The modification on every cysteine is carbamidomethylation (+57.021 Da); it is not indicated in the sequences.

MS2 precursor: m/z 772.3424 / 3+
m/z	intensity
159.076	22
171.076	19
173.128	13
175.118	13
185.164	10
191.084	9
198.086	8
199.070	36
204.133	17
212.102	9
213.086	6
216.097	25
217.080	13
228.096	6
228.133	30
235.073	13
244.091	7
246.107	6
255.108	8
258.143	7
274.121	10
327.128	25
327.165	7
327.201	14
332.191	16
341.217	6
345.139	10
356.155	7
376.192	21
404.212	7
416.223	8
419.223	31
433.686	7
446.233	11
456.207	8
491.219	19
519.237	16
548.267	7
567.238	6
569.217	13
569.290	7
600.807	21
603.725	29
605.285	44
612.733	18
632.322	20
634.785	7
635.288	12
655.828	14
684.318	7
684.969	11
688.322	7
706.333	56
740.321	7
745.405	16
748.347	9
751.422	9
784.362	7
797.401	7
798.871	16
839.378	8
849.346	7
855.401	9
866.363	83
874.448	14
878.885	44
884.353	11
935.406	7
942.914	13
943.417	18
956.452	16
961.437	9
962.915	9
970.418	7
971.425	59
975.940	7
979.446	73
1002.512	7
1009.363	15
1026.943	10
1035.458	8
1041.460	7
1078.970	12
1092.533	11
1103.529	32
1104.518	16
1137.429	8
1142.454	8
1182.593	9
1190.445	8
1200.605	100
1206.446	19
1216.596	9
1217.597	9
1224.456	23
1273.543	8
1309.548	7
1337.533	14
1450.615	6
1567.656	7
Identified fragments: y16++ = 971.43; y14++ = 878.89; b2 = 159.08; y3 = 376.19; y4 = 491.22; y15++ 13C = 943.42; y13++ = 798.87; y15++ = 942.91; y1 = 175.12; y18++ = 1078.97; y7 = 884.35; y17-NH3++ = 1026.94; y12++ = 748.35; y16-NH3++ = 962.92; y17++ = 1035.46; y10++ = 634.79; b17++ = 970.42; y11++ = 684.32; b4-H2O = 356.16; b3-H2O = 228.10; b3 = 246.11
Sequence: TGSQGQCTQVRVEFMDDSNR (confident, 99%)
Mods: only the fixed ones | Elemental formula: C91H147N31O36S2 | Calculated mass: 2314.0066 Da | Explained intensity: 20% | From protein: Small ribosomal subunit protein eS28 (RPS28, A0A671TY77) | Species: Sparus aurata | Observed mass: 2314.005 Da

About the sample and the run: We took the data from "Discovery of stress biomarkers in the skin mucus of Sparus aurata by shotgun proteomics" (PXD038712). Organism: Sparus aurata. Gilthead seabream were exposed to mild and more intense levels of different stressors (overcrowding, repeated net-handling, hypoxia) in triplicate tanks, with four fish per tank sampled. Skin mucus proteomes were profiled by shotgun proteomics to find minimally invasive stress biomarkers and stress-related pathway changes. The sample: material: skin mucus; treatment: hypoxia. The proteins underwent trypsin digestion. Spectrometer: Q Exactive.